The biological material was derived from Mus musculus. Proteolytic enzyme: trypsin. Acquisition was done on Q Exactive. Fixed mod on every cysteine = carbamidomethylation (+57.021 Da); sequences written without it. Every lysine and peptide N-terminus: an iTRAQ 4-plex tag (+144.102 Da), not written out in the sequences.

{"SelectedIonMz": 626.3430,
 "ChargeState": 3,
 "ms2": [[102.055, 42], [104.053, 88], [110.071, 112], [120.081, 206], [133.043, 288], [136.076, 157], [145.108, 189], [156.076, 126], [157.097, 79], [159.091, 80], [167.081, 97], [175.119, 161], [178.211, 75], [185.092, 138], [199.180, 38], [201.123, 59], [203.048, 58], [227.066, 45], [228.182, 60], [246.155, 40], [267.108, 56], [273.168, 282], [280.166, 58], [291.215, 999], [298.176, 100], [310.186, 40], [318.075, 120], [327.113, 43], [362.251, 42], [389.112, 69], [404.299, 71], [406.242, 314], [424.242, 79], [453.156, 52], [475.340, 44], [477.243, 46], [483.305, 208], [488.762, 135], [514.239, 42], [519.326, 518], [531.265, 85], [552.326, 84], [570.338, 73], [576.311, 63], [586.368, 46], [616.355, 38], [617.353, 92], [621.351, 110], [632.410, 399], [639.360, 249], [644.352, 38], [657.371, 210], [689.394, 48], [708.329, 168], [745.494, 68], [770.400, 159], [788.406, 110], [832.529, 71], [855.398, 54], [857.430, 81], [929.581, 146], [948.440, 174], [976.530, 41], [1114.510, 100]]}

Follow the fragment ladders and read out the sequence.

The precursor is at m/z 626.3430, its charge is 3+, and its neutral mass is 1876.007 Da.

In the y series, reading runs from the C-terminus and begins at water plus a proton (19.018):
y1 291.215: +272.197 = K(+144.10)
y2 406.242: +115.027 = D
y3 519.326: +113.084 = L/I
y4 632.410: +113.084 = L/I
y5 745.494: +113.084 = L/I
y6 832.529: +87.035 = S
y7 929.581: +97.052 = P
Intact peptide (MH+) less the final y ion: 947.43 = unidentified residues

b ladder as read from the N-terminus, with a proton (1.007) as the base:
b1 273.168: +272.161 = Q with the terminal +144.10
b3 483.305: +210.137 = maybe L/I + P; order not shown
b4 570.338: +87.033 = S
b5 657.371: +87.033 = S
b6 788.406: +131.035 = M
b7 948.440: +160.034 = C(+57.02)

Partial sequence: Q{210.137}SSMCPSLLLDK. Mass does not tell L from I, so L stands for either.

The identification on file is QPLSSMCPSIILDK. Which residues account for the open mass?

PL weighs 210.137, for the gap of 210.137.
The whole peptide comes to 1876.004 Da, against 1876.007 measured.

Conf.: 99%
Matched peaks: 291.215 [y1], 406.242 [y2], 519.326 [y3], 632.410 [y4], 745.494 [y5], 832.529 [y6], 929.581 [y7], 273.168 [b1], 483.305 [b3], 570.338 [b4], 657.371 [b5], 788.406 [b6], 948.440 [b7], 552.326 [b4-H2O], 639.360 [b5-H2O], 770.400 [b6-H2O], 1114.510 [b9-H2O], 157.097 [PS-CO internal], 167.081 [PS-H2O internal], 185.092 [PS internal], 201.123 [LS internal], 280.166 [PLS-H2O internal], 298.176 [PLS internal], 104.053 [imm(M)], 133.043 [imm(C(cam))], 145.108 [cleaved tag]